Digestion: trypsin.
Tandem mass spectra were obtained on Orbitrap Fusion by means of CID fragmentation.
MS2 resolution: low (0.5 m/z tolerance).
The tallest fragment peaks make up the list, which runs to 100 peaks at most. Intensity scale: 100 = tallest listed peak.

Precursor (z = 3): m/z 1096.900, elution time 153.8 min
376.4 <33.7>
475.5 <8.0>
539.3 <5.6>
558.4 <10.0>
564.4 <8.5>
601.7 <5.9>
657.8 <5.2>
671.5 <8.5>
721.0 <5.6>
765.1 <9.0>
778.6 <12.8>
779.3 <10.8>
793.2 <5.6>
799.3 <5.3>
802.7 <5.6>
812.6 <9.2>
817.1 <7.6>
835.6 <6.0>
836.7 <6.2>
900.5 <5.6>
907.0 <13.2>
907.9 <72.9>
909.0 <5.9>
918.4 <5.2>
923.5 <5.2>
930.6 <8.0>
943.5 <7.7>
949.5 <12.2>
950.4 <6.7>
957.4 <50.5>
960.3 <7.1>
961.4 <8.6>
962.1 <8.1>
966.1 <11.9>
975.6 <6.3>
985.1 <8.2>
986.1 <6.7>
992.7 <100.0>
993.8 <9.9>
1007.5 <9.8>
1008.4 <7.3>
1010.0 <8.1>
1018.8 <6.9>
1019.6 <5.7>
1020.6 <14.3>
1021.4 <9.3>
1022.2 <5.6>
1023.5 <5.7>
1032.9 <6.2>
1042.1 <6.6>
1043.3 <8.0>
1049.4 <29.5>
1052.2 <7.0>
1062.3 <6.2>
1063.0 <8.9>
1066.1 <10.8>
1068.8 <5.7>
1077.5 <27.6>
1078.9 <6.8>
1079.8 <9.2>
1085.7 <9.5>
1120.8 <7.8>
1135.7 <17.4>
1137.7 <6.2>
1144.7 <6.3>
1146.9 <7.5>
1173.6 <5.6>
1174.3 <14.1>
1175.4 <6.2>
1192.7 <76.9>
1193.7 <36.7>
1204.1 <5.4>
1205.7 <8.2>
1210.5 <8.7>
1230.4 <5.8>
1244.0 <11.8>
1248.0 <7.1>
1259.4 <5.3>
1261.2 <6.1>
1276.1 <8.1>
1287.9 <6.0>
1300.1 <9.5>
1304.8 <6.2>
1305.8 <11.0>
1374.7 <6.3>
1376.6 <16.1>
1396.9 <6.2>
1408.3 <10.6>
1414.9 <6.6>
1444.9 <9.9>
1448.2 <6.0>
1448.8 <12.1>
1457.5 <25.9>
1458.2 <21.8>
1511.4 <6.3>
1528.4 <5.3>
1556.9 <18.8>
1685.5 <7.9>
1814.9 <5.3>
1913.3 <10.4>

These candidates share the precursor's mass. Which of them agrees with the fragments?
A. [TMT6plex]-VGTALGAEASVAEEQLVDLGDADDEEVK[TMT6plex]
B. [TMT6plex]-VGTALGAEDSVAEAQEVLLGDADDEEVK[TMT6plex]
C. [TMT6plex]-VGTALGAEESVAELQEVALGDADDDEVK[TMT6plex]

(C)
b and y ions that find a matching peak: 6 for A, 8 for B and 18 for C.

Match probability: 99%
Interpreted peaks:
| m/z | ion |
|---|---|
| 376.4 | y(1) |
| 475.5 | y(2) |
| 558.4 | b(4) |
| 671.5 | b(5) |
| 779.3 | b(14)++ |
| 907.9 | b(16)++ |
| 923.5 | y(15)++ |
| 949.5 | y(6) |
| 950.4 | y(6) iso1 |
| 957.4 | b(17)++ |
| 992.7 | b(18)++ |
| 1020.6 | y(7) |
| 1021.4 | y(7) iso1 |
| 1023.5 | y(17)++ |
| 1049.4 | b(19)++ |
| 1068.8 | b(20)-H2O++ |
| 1077.5 | b(20)++ |
| 1135.7 | y(8) |
| 1144.7 | b(10) |
| 1192.7 | y(9) |
| 1193.7 | y(9) iso1 |
| 1244.0 | b(11) |
| 1305.8 | y(10) |
| 1376.6 | y(11) |
| 1457.5 | b(27)++ |
| 1556.9 | b(14) |
| 1913.3 | b(17) |